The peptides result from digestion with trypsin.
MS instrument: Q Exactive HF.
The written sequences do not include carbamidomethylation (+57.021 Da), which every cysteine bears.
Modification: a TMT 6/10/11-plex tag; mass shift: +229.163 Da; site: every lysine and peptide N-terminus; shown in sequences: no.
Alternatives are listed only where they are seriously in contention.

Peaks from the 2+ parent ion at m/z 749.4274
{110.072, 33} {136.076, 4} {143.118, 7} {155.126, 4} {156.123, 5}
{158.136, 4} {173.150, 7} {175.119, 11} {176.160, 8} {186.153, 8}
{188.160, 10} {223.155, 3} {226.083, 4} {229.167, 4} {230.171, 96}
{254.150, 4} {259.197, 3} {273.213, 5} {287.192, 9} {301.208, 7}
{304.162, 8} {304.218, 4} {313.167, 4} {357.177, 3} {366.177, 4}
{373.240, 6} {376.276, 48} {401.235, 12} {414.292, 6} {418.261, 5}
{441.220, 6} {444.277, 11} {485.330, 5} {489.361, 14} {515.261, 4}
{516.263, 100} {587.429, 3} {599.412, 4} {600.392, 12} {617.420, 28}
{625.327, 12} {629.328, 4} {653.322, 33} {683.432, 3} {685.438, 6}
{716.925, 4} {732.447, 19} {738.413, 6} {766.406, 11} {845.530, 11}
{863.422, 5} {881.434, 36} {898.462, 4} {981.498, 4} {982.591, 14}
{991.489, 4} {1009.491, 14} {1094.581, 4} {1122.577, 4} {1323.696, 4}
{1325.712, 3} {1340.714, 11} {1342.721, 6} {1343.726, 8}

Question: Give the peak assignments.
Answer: 376.276 (y1 +K), 489.361 (y2 +L), 617.420 (y3 +Q), 732.447 (y4 +D), 845.530 (y5 +L), 982.591 (y6 +H), 287.192 (b1 +G), 401.235 (b2 +N), 516.263 (b3 +D), 653.322 (b4 +H), 766.406 (b5 +L), 881.434 (b6 +D), 441.220 (b6^2+), 1009.491 (b7 +Q), 1122.577 (b8 +L), 599.412 (y3-H2O), 600.392 (y3-NH3), 863.422 (b6-H2O), 991.489 (b7-H2O), 259.197 (a1), 373.240 (a2), 625.327 (a4), 738.413 (a5), 981.498 (a7), 1094.581 (a8), 357.177 (LDQ internal), 366.177 (DHL internal), 110.072 (immonium H), 230.171 (intact tag)

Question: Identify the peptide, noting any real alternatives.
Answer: GNDHLDQLK - confident

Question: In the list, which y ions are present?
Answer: y1, y2, y3, y4, y5 and y6.

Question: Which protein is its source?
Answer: Mitogen-activated protein kinase 12 (Mapk12, O08911), residues 228 to 236.